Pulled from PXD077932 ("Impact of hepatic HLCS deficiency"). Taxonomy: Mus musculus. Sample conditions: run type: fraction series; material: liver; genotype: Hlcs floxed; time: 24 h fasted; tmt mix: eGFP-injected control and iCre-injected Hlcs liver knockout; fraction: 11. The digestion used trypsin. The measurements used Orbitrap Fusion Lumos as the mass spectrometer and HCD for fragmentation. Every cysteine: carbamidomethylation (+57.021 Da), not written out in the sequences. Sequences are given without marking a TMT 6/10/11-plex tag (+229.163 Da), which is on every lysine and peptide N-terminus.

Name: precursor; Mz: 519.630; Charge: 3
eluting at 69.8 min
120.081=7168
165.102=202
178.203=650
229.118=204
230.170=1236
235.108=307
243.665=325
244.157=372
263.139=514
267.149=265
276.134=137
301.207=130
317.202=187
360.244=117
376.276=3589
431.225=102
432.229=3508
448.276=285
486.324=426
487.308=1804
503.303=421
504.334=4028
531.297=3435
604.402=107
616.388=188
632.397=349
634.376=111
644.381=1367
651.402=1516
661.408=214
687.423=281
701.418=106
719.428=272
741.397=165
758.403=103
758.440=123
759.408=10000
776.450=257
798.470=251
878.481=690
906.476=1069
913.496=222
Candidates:
  SDVLDFFQK 0.99
Molecular formula: C67[13C]8H115N13[15N]2O20
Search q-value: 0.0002
Taxon: Mus musculus
Order not shown by the fragments: none
Labelled peaks: 376.276 y1, 504.334 y2, 651.402 y3, 798.470 y4, 913.496 y5, 317.202 b1, 432.229 b2, 531.297 b3, 644.381 b4, 759.408 b5, 906.476 b6, 486.324 y2-H2O, 487.308 y2-NH3, 244.157 y2-NH3++, 634.376 y3-NH3, 741.397 b5-H2O, 503.303 a3, 616.388 a4, 878.481 a6, 229.118 int(LD), 276.134 int(FQ), 120.081 immonium F, 230.170 tag ion